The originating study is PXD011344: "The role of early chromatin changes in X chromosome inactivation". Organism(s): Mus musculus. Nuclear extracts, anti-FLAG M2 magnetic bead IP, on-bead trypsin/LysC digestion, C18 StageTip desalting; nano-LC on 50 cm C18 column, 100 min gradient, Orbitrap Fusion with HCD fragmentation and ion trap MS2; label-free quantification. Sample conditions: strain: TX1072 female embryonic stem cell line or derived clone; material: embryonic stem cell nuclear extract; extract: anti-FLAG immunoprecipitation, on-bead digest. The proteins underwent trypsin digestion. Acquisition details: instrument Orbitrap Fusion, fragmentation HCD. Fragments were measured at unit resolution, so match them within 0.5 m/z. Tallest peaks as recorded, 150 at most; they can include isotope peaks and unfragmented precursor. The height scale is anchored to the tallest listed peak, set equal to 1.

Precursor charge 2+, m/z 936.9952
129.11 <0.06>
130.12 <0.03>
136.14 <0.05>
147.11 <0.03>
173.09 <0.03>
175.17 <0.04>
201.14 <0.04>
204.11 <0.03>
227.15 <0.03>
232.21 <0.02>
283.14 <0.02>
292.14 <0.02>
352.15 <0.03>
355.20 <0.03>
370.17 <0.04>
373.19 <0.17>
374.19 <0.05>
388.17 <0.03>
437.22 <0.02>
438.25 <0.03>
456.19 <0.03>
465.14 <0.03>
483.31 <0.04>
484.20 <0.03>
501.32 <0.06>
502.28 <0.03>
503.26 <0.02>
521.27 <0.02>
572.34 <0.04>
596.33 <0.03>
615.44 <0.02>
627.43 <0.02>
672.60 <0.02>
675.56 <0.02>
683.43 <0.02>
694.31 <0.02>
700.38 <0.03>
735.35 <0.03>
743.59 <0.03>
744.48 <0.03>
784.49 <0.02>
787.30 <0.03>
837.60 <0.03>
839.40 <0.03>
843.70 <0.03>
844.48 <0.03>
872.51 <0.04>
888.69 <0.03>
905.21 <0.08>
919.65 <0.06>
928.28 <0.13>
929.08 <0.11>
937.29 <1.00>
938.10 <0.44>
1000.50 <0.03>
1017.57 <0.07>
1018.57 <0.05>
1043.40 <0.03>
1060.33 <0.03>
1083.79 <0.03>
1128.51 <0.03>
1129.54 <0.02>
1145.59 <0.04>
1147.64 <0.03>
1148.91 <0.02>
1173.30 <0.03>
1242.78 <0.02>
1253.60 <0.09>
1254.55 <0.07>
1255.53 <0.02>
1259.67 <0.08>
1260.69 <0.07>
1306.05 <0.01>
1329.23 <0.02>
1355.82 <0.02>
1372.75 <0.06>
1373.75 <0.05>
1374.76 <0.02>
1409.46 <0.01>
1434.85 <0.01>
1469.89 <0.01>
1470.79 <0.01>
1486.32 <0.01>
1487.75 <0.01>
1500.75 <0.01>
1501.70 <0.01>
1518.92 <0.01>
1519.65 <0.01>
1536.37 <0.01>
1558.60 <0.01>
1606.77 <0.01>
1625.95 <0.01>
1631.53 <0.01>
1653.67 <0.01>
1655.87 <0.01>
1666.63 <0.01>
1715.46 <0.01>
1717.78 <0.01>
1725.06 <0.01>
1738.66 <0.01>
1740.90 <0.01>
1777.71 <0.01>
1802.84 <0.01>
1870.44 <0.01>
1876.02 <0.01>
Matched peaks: {"373.19": "y3", "928.28": "precursor-H2O²⁺", "1259.67": "y11", "1260.69": "y11 iso1", "1017.57": "y9", "1372.75": "y12", "501.32": "y4", "129.11": "y1-H2O", "1018.57": "y9 iso1", "374.19": "y3 iso1", "1373.75": "y12 iso1", "1145.59": "y10", "370.17": "b4-H2O", "572.34": "y5", "872.51": "y16²⁺", "147.11": "y1", "700.38": "y6", "596.33": "b6-H2O", "388.17": "b4", "839.40": "b8-NH3", "1043.40": "b10-NH3", "502.28": "y4 iso1", "355.20": "y3-H2O", "743.59": "y13²⁺", "283.14": "b3-H2O", "683.43": "y6-NH3", "1500.75": "b14", "1501.70": "b14 iso1"}
Candidate: EGNSLLNQGFLQAKPEK
Probability correct: 0.99
Error: +0.9 ppm; Matched intensity: 30%; Bonds covered: 11 of 16; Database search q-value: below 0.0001; Residues whose order the peaks leave open: G2-S4, G9-L11, P15-E16